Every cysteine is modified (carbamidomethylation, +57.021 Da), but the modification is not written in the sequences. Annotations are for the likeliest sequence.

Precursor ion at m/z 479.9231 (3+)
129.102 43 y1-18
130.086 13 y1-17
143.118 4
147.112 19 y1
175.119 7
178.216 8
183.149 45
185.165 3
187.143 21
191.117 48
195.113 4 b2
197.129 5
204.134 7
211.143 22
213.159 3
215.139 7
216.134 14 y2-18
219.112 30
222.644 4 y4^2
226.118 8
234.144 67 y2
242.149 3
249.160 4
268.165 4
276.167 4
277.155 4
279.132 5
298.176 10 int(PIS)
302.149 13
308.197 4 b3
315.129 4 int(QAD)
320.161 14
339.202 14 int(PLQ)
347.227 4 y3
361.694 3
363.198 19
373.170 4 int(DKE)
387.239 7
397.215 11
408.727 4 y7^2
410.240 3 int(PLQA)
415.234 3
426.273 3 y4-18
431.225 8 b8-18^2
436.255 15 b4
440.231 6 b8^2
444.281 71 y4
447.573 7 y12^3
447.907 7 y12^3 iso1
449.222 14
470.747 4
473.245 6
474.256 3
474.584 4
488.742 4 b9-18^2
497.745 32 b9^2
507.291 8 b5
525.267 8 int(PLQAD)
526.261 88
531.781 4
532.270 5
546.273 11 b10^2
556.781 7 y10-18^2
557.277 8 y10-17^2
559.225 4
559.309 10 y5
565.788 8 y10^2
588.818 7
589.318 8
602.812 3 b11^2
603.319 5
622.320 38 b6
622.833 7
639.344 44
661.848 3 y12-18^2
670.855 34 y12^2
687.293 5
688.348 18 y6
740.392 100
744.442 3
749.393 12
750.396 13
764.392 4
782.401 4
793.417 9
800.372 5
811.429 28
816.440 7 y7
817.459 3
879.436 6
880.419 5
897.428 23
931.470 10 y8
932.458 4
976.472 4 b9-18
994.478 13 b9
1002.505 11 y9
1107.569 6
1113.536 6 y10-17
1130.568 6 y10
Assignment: PPLQADKEDPISK
Confidence: 99%
Also possible: nothing close
Modified residues: none
Calculated monoisotopic mass: 1436.7511 Da
Error: -2.5 ppm
Backbone bonds with an ion: 12 of 12
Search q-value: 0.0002
Source protein: Retinoid isomerohydrolase (RPE65, Q16518)
Location: 210-222
Taxon: Homo sapiens
Measured neutral mass: 1436.747 Da
Termini: one end was not made by the enzyme

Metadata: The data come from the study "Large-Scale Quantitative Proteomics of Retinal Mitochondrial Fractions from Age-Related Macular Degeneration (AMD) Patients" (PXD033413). Organism of origin: Homo sapiens. Sample details: material: retinal pigment epithelium, organelle-enriched fraction; clinical group: early AMD (Minnesota Grading System stage 2). The peptides come from proteins digested with trypsin. MS used: Orbitrap Fusion Lumos.